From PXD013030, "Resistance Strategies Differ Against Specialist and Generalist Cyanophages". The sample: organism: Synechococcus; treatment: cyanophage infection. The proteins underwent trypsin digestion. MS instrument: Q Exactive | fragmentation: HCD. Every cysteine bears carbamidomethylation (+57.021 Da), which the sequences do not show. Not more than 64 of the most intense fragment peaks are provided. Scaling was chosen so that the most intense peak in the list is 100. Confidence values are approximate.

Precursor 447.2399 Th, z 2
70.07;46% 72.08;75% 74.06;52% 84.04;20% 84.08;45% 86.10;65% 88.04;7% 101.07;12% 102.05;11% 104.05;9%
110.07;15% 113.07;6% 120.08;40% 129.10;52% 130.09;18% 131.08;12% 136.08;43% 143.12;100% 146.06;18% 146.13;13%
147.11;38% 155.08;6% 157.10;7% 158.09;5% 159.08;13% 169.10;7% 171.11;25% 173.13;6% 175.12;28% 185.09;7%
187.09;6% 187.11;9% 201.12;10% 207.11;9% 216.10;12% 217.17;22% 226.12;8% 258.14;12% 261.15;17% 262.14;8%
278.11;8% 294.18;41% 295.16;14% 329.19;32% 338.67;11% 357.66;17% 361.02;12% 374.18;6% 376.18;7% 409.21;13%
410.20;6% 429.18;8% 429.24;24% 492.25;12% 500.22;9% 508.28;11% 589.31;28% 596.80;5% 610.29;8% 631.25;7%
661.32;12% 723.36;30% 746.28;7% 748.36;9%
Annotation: 147.11 -> y1, 294.18 -> y2, 409.21 -> y3, 508.28 -> y4, 723.36 -> y6, 171.11 -> b2, 258.14 -> b3, 129.10 -> y1-H2O, 130.09 -> y1-NH3, 143.12 -> a2, 72.08 -> imm(V), 84.04 -> imm(Q-NH3), 84.08 -> imm(K-NH3), 101.07 -> imm(Q), 120.08 -> imm(F)
Peptide: AVSQVN(deam)FK
Chance of being right: 0.99
Mods: deamidation on N6; Mass error: -0.2 ppm; Share of listed intensity explained: 42%; Bond coverage: 6 of 7; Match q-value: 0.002; Order not shown by the fragments: A1-V2